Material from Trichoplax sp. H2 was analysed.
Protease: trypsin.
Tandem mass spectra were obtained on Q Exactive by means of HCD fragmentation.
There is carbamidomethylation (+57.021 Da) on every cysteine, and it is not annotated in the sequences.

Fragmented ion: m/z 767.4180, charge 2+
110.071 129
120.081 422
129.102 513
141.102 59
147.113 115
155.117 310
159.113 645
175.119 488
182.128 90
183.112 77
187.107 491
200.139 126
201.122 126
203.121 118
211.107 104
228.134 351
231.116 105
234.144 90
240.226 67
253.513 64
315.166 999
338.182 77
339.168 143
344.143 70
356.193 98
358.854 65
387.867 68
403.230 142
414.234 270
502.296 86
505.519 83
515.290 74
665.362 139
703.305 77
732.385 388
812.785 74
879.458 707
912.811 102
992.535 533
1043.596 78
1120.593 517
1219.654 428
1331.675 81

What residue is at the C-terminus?
Residue: arginine (R).

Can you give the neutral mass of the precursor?
In daltons, 1532.821, from (m/z − 1.00728) × 2.

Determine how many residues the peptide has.
The peptide has 13 residues.

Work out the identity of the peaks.
175.119 [y1], 403.230 [y3], 502.296 [y4], 732.385 [y6], 879.458 [y7], 992.535 [y8], 1120.593 [y9], 1219.654 [y10], 187.107 [b2], 315.166 [b3], 414.234 [b4], 665.362 [y11-H2O^2], 159.113 [a2], 200.139 [VQ-CO internal], 228.134 [VQ internal], 356.193 [QVQ internal], 120.081 [immonium F]

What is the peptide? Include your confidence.
SVQVQLFTEVLDR
Probability: 99%

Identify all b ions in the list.
b2, b3 and b4.